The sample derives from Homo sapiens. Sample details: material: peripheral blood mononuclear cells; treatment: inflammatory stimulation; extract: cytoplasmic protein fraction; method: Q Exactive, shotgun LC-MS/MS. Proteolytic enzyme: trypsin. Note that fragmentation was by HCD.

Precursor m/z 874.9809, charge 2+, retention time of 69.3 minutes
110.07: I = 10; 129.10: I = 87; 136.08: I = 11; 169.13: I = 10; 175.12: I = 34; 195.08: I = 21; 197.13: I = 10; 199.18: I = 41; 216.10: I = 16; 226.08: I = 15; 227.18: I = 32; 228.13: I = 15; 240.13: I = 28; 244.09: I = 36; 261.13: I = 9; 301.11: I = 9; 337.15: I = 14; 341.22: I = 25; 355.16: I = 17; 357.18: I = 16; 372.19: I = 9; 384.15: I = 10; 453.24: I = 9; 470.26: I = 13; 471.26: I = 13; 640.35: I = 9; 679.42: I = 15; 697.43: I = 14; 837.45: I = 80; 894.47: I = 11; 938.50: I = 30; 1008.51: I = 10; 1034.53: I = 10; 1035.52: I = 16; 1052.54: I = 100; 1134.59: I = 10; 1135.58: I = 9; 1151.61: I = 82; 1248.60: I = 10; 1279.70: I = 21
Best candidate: ILNEKVNTPTTTVYR - 0.99
Backbone bonds with an ion: 8 of 14 | Source protein: Threonine--tRNA ligase 1, cytoplasmic (TARS1, P26639) | Taxon: Homo sapiens | Residues the ladder does not order: P9-Y14
Peak annotations:
  136.08 immonium Y
  175.12 y1
  199.18 a2
  216.10 int. NT
  226.08 int. NE-18
  227.18 b2
  228.13 int. LN
  244.09 int. NE
  341.22 b3
  357.18 int. LNE
  372.19 int. NEK
  470.26 b4
  471.26 int. NEKV
  640.35 y11^2
  679.42 b6-18
  697.43 b6
  837.45 y7
  938.50 y8
  1034.53 y9-18
  1035.52 y9-17
  1052.54 y9
  1151.61 y10
  1279.70 y11